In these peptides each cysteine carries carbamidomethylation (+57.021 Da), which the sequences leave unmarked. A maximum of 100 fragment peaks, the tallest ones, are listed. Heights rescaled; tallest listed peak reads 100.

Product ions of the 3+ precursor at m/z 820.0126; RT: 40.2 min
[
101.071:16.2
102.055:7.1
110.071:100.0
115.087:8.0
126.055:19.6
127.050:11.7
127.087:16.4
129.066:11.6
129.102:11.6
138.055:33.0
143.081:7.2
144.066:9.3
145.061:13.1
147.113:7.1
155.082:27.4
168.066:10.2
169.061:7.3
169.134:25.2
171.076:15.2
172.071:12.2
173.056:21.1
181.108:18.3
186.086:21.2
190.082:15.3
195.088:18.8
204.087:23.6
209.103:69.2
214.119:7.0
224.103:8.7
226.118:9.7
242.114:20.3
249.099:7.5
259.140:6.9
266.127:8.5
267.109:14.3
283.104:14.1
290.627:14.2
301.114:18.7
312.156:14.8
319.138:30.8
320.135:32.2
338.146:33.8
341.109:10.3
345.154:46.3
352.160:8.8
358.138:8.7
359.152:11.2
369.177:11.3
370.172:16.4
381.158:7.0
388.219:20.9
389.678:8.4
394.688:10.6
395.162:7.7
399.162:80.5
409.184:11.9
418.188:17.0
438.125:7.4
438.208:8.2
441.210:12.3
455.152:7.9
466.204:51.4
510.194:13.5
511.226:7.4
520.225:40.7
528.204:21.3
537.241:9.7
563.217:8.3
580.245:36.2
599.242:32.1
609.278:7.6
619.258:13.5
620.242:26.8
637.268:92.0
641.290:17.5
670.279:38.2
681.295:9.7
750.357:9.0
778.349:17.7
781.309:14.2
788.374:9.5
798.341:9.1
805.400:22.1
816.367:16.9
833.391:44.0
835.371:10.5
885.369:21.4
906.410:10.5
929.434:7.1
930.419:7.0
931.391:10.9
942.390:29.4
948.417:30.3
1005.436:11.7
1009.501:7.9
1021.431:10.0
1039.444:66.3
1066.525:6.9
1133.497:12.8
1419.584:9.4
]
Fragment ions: y4 = 399.162 | y5 +E = 528.204 | y6 +A = 599.242 | y7 +A = 670.279 | y8 +Q = 798.341 | y9 +S = 885.369 | y10 +G = 942.390 | y11 +P = 1039.444 | y11++ = 520.225 | b2 +HA = 209.103 | b3 +E = 338.146 | b4 +Q = 466.204 | b5 +N = 580.245 | b5++ = 290.627 | b6 +G = 637.268 | b6++ = 319.138 | b8 +PV = 833.391 | b9 +D = 948.417 | b10 +G = 1005.436 | b11 +Q = 1133.497 | b14 +GDN = 1419.584 | y5-H2O = 510.194 | y8-NH3 = 781.309 | y11-H2O = 1021.431 | b3-H2O = 320.135 | b5-NH3 = 563.217 | b6-H2O = 619.258 | b6-NH3 = 620.242 | b7-NH3++ = 359.152 | b8-NH3 = 816.367 | b9-NH3 = 931.391 | a2 = 181.108 | a4 = 438.208 | a6 = 609.278 | a8 = 805.400 | int AA-CO = 115.087 | int GS-H2O = 127.050 | int GP-CO = 127.087 | int GA = 129.066 | int AA = 143.081 | int GS = 145.061 | int GP = 155.082 | int NG = 172.071 | int DG = 173.056 | int GQ = 186.086 | int HG = 195.088 | int PGS-H2O = 224.103 | int PGS = 242.114 | int EH-H2O = 249.099 | int HGA = 266.127 | int EH = 267.109 | int DGQ = 301.114 | int PVD = 312.156 | int DGQG = 358.138 | int GPVD = 369.177 | int PGSQ = 370.172 | int AAEH = 409.184 | int PGSQA = 441.210 | imm. Q = 101.071 | imm. E = 102.055 | imm. H = 110.071
Shortlist:
1) HAEQNGPVDGQGDNPGSQAAEHGAD 0.99
Modifications: none
Monoisotopic mass: 2457.0177 Da
Explained intensity: 74%
Cleavages seen: 17 of 24
Species: Mus musculus
Cleavage: one end was not made by the enzyme

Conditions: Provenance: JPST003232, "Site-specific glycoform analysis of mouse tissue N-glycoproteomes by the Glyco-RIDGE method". In terms of species, the sample is from Mus musculus. Conditions of this sample: material: spleen. The digest was prepared with trypsin. Mass spectrometer used: LTQ Orbitrap Velos.